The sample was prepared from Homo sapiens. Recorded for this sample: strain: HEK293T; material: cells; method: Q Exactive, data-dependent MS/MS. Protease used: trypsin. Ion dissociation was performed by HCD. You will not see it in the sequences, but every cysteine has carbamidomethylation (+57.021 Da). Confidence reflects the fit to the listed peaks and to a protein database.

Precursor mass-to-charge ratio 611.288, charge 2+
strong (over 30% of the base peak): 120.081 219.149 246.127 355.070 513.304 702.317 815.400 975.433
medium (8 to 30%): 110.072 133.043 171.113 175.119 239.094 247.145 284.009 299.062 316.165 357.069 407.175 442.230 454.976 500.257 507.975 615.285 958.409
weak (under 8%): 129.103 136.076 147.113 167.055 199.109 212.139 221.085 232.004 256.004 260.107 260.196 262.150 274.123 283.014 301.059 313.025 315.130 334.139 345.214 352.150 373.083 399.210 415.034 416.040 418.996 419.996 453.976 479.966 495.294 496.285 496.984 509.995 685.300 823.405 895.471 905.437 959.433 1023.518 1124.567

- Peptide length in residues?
  A total of 10 residues.

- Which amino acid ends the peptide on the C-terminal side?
  R, that is, arginine.

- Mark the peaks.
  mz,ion
175.119,y1 +R
262.150,y2 +S
399.210,y3 +H
500.257,y4 +T
615.285,y5 +D
702.317,y6 +S
815.400,y7 +I
975.433,y8 +C
247.145,b2 +FV
407.175,b3 +C
958.409,y8-NH3
219.149,a2
246.127,internal-CI-CO
260.107,internal-VC
274.123,internal-CI
110.072,H immonium
120.081,F immonium
133.043,C(cam) immonium

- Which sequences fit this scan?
  FVCISDTHSR
Confidence: almost certain
Other possibilities: -